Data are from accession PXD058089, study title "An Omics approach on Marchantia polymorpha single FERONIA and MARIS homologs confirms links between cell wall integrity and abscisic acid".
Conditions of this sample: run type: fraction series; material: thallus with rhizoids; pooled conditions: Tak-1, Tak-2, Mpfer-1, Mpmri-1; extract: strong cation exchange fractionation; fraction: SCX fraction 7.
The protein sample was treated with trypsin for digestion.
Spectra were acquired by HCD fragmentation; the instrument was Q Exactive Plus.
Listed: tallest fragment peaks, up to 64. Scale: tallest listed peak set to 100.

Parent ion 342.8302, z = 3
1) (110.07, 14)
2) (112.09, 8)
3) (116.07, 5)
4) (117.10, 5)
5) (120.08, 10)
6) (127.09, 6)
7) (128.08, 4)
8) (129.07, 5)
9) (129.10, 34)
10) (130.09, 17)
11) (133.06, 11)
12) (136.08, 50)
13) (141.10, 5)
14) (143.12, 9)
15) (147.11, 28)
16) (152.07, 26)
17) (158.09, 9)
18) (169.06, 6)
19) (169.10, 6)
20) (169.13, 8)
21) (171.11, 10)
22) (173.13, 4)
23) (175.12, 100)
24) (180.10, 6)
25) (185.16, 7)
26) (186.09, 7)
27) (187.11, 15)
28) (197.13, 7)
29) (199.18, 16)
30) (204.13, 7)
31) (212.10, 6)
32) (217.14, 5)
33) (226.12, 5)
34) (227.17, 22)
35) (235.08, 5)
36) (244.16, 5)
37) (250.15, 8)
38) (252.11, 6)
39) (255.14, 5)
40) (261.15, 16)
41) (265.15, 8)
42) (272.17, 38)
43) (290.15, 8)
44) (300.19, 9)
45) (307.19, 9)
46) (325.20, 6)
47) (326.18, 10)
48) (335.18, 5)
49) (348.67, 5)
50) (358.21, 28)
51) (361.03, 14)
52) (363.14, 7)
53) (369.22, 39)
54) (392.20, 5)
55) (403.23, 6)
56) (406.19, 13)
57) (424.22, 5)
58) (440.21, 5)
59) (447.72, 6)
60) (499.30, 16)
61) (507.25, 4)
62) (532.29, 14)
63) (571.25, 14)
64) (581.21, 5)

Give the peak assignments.
175.12 [y1], 272.17 [y2], 369.22 [y3], 532.29 [y4], 335.18 [y5++], 392.20 [y6++], 158.09 [y1-NH3], 255.14 [y2-NH3], 447.72 [y7-NH3++], 110.07 [Imm-H], 112.09 [Imm-R-NH3], 136.08 [Imm-Y]

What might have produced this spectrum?
DQNHYPPR (0.99)